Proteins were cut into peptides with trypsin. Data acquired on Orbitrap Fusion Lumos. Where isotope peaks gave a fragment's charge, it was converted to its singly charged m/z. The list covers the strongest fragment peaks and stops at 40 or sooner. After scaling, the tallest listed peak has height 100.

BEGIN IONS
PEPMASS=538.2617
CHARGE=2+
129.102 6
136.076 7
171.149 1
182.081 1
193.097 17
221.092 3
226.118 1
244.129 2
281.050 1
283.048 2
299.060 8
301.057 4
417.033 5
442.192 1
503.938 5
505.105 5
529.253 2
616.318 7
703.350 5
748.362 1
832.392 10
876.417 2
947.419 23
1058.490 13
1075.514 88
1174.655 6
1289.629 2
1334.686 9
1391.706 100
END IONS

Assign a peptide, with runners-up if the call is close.
KDESPASWR, probability 99%

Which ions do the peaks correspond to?
226.12 = b2-H2O, 244.13 = b2, 442.19 = b4-H2O, 529.25 = precursor-H2O²⁺, 616.32 = y5, 703.35 = y6, 832.39 = y7, 947.42 = y8, 1075.51 = precursor

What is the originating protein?
Protein phosphatase 1 regulatory subunit 12A (Ppp1r12a, Q9DBR7), residues 429 to 437.